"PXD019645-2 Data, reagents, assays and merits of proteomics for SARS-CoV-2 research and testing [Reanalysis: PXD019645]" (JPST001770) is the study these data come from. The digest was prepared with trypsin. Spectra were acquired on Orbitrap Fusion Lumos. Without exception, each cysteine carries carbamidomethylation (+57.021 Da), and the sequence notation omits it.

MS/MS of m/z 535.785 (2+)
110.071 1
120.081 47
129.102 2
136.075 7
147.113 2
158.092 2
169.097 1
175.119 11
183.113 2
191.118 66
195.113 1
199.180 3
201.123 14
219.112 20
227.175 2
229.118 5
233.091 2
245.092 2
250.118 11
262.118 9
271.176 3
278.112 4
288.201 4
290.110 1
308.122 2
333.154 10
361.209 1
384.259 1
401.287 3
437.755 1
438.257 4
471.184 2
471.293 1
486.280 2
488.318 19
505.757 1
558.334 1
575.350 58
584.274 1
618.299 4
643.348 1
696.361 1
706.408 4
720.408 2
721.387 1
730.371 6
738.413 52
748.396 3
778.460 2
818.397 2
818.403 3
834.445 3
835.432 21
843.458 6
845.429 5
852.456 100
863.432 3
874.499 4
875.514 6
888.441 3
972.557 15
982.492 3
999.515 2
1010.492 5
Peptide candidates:
* AFNYSSLLR [secure]
Formula: C49H75N13O14
Calculated mass: 1069.5556 Da
Observed mass: 1069.555 Da
Stretches of unproven order: none
Peak identities: immonium F = 120.081; immonium Y = 136.075; y1-NH3 = 158.092; y1 = 175.119; internal SL-H2O = 183.113; a2 = 191.118; internal LL-CO = 199.180; internal SL = 201.123; b2 = 219.112; internal LL = 227.175; internal NY-CO = 250.118; internal FN = 262.118; y2-NH3 = 271.176; internal NY = 278.112; y2 = 288.201; b3 = 333.154; y3-NH3 = 384.259; y3 = 401.287; y4-NH3 = 471.293; y4 = 488.318; y5 = 575.350; y6-H2O = 720.408; y6-NH3 = 721.387; y6 = 738.413; y7-H2O = 834.445; y7-NH3 = 835.432; y7 = 852.456; y8-NH3 = 982.492; y8 = 999.515